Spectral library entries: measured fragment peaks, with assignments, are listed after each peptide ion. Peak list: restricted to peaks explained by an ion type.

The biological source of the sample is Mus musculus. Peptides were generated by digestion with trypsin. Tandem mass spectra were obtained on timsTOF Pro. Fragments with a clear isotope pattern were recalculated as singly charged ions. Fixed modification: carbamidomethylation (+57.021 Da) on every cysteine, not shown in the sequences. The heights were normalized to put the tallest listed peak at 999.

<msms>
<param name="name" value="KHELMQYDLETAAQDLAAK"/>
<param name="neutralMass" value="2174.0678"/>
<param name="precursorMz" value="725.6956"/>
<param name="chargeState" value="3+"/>
<mz>465.734 466.232 517.299 639.327 644.305 645.354 716.392 787.433 821.395 888.478 930.462 943.942 946.960 1017.522 1045.475 1158.561 1371.630 1388.649 1441.660 1459.682 1650.764 1658.789 1957.933</mz>
<intensity>61 73 153 97 391 344 999 359 68 771 75 49 48 428 434 598 243 398 167 87 77 132 84</intensity>
<ann>"b7 2+" "b7 2+ M+1" "y5" "b5" "b10 2+" "y6" "y7" "y8" "b14-NH3 2+" "y9" "b7" "b16 2+" "y17-NH3 2+" "y10" "b8" "b9" "b11-NH3" "b11" "b12-H2O" "b12" "y15-NH3" "b14" "b17"</ann>
</msms>
Estimated probability: 0.99

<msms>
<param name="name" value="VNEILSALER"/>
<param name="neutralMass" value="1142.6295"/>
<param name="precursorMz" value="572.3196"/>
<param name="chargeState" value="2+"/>
<mz>243.133 244.090 304.161 326.132 343.160 357.175 400.219 417.241 439.217 456.243 488.282 522.783 569.326 575.313 670.385 688.398 801.482 912.513 930.528 1044.568</mz>
<intensity>14 44 24 29 181 47 18 13 25 52 81 12 11 485 26 999 387 20 377 105</intensity>
<ann>"internal EI" "internal NE" "y2" "b3-NH3" "b3" "internal NEI" "y3-NH3" "y3" "b4-NH3" "b4" "y4" "y9 2+" "b5" "y5" "y6-H2O" "y6" "y7" "y8-H2O" "y8" "y9"</ann>
</msms>
Estimated probability: 0.99

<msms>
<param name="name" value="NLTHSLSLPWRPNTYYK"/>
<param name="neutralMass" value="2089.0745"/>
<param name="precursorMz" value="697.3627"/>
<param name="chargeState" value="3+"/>
<mz>310.174 448.222 466.234 553.267 604.304 712.869 785.378 972.492 1224.615 1537.810 1599.813 1617.833 1624.846 1743.879 1761.902 1844.957 1862.950 1958.032 1976.026 2090.075</mz>
<intensity>32 11 12 17 12 12 14 15 11 43 21 40 131 17 196 14 265 22 27 999</intensity>
<ann>"y2" "b4-H2O" "b4" "b5" "y9-NH3 2+" "y11 2+" "y6" "b16 2+" "y9" "y12" "b14-H2O" "b14" "y13" "y14-H2O" "y14" "y15-H2O" "y15" "y16-H2O" "y16" "precursor"</ann>
</msms>
Estimated probability: 0.99